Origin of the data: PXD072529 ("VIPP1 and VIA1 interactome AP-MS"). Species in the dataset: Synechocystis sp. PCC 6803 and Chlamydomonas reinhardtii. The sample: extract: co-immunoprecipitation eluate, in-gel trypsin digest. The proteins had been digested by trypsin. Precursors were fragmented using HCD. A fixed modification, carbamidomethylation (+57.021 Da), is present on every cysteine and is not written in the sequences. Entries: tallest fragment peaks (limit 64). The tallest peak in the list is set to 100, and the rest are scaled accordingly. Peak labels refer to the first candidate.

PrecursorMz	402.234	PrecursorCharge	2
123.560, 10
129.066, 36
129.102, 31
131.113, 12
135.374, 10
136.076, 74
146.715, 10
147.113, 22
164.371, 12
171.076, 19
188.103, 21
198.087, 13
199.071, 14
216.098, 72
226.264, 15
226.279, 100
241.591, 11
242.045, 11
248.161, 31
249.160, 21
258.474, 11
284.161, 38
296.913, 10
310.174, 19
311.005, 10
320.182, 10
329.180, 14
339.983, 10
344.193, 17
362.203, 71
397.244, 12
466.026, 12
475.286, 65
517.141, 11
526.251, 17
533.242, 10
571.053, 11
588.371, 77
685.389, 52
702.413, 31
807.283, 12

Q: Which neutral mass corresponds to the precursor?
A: 802.453 Da [(m/z − 1.00728) × 2].

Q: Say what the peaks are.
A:
| m/z | ion |
|---|---|
| 147.113 | y1 |
| 248.161 | y2 |
| 362.203 | y3 |
| 475.286 | y4 |
| 588.371 | y5 |
| 702.413 | y6 |
| 216.098 | b2 |
| 329.180 | b3 |
| 129.102 | y1-H2O |
| 344.193 | y3-H2O |
| 685.389 | y6-NH3 |
| 198.087 | b2-H2O |
| 199.071 | b2-NH3 |
| 188.103 | a2 |

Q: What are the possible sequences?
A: TNLLNTK
Estimated probability: 0.99